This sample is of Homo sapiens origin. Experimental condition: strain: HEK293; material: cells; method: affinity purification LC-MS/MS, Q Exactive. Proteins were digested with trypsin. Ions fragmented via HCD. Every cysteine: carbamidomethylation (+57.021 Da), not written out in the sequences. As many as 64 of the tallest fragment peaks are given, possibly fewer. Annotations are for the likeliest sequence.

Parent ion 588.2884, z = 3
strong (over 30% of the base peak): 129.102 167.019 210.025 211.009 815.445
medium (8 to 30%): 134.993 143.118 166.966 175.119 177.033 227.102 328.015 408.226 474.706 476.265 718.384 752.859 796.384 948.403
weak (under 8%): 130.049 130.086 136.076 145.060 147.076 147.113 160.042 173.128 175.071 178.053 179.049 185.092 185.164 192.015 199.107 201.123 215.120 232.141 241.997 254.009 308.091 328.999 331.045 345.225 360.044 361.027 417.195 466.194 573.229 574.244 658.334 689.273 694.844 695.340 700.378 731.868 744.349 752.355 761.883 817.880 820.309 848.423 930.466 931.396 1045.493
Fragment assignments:
175.119 → y1
232.141 → y2
345.225 → y3
476.265 → y4
718.384 → y6
815.445 → y7
408.226 → y7++
930.466 → y8
1045.493 → y9
694.844 → y12++
752.355 → y13++
817.880 → y14++
417.195 → b7++
948.403 → b8
474.706 → b8++
700.378 → y6-H2O
573.229 → b5-NH3
466.194 → b8-NH3++
695.340 → y12++ 13C
752.859 → y13++ 13C
ID: KMDTNKDDPELMLGR, 0.99
Monoisotopic mass: 1761.8390 Da
Bonds covered: 11 of 14
From protein: Serine/threonine-protein kinase mTOR (MTOR, P42345)
Location: 1466-1480
Neutral mass: 1761.843 Da
Order not shown by the fragments: T4-K6, E10-L11